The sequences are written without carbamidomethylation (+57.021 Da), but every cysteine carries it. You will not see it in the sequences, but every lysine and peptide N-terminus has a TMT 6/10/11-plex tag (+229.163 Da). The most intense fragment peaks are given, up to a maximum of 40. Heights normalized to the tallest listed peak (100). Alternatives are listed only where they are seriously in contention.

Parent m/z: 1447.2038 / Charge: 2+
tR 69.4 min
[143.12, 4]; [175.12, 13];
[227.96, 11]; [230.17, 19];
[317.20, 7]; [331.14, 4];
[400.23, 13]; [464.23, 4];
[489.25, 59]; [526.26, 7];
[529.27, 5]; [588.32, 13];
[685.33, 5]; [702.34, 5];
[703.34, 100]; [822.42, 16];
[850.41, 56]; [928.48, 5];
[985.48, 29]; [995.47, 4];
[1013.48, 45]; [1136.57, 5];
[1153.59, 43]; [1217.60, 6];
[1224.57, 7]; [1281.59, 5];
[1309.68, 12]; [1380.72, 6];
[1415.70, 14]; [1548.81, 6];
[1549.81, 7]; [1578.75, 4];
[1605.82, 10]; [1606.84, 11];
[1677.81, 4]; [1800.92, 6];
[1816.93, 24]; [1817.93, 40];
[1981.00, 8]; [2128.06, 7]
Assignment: SGDVDFYPNGPAAGVPGASNVVEAAM[Oxidation]R (confidence 90%)
Precursor mass error: +0.5 ppm; Explained intensity: 89%; Bond coverage: 11 of 26; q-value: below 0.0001; Observed mass: 2892.393 Da; Stretches of unproven order: G2-D3, P8-N9, P11-V15, P16-E23, A24-M26
Matched peaks: 703.34 (b5) | 489.25 (b3) | 850.41 (b6) | 1013.48 (b7) | 1153.59 (y12-CH4SO) | 1817.93 (y20-CH4SO isotope) | 985.48 (a7) | 1816.93 (y20-CH4SO) | 230.17 (tag ion) | 822.42 (a6) | 400.23 (y4-CH4SO) | 175.12 (y1) | 588.32 (b4) | 1309.68 (y14-CH4SO) | 1606.84 (y18-CH4SO isotope) | 1605.82 (y18-CH4SO) | 1549.81 (y17-CH4SO isotope) | 1224.57 (b9) | 317.20 (b1) | 526.26 (int. PGASNV) | 1548.81 (y17-CH4SO) | 1217.60 (y12) | 1380.72 (y15-CH4SO) | 928.48 (y9-CH4SO) | 685.33 (b5-H2O) | 529.27 (y5-CH4SO) | 1281.59 (b10) | 995.47 (b7-H2O) | 464.23 (y4)

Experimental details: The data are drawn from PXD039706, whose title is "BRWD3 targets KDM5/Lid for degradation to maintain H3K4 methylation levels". The sample was taken from Drosophila melanogaster. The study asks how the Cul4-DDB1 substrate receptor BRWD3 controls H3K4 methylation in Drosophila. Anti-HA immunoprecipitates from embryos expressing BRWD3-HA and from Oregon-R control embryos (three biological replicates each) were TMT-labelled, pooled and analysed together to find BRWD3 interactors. Sample conditions: material: embryos; time: 18-24 h after egg laying; extract: anti-HA immunoprecipitation; mixed conditions: BRWD3-HA IP and Oregon-R control IP, 3 replicates each. Enzyme: trypsin. The peptide ions were fragmented by HCD; the mass spectrometer was Orbitrap Fusion.